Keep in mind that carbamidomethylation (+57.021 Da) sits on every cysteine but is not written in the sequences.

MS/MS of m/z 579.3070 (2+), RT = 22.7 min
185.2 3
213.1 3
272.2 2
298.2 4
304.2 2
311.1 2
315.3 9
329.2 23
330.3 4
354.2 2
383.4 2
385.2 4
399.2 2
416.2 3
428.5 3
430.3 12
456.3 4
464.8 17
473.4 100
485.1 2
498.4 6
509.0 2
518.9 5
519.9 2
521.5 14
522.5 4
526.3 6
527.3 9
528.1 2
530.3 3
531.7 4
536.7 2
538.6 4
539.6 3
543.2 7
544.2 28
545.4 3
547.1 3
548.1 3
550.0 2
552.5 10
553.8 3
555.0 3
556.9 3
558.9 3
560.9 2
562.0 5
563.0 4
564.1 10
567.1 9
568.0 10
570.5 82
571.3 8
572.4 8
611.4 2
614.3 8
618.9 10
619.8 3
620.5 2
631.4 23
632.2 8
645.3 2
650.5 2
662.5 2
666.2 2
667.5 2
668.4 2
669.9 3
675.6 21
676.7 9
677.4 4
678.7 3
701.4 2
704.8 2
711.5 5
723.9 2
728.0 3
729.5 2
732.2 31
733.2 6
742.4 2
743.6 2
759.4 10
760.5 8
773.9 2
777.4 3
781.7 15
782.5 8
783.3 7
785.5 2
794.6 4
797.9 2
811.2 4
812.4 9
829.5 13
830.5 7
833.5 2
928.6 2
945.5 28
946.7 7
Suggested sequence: VIWQSNTPGR - 99%
Error: +0.5 ppm
Explained intensity: 49%
Bonds covered: 6 of 9
Protein match: Uncharacterized protein (B2M23_00660, A0AAC9QR19)
Location: 1726-1735
Organism: Eubacterium limosum
Precursor neutral mass: 1156.599 Da
Residues the ladder does not order: V1-I2, P8-R10
Marked peaks:
a2: 185.2
b2: 213.1
y3: 329.2
y4: 430.3
y8^2: 473.4
b4 or y5-17: 527.3
y5: 544.2
y5 13C: 545.4
prec-18^2: 570.5
b5: 614.3
y6: 631.4
y6 13C: 632.2
y7: 759.4
b7-17: 812.4
b7: 829.5
b7 13C: 830.5
y8: 945.5
y8 13C: 946.7

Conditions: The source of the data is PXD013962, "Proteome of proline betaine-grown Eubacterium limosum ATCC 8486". Material from Eubacterium limosum was analysed. Sample details: strain: ATCC 8486; material: cells; medium: defined medium with 50 mM proline betaine; treatment: growth substrate proline betaine. The proteins had been digested by trypsin. The mass spectrometer was Orbitrap Fusion. MS2 resolution: low (0.5 m/z tolerance).